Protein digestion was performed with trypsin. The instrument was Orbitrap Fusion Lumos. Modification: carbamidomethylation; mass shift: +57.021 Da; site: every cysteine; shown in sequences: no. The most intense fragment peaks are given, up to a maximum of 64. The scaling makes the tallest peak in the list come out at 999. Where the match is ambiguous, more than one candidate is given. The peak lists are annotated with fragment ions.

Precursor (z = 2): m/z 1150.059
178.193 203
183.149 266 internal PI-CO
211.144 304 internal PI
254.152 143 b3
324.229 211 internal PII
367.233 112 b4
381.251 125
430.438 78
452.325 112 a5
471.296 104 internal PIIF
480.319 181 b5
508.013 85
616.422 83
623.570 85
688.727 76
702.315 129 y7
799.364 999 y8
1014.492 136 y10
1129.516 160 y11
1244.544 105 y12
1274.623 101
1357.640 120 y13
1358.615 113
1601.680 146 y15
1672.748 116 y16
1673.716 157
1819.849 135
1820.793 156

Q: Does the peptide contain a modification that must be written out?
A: Nope.

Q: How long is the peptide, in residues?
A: Length: 22 residues.

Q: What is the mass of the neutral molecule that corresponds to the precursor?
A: With 1.00728 as the proton mass, (m/z − 1.00728) × 2 = 2298.103 Da.

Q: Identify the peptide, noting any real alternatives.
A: {"GVPIIFADELDDSKPPPSSSMP": "99%"}

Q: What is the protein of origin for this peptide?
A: Dystroglycan 1 (DAG1, Q14118), residues 795 to 816.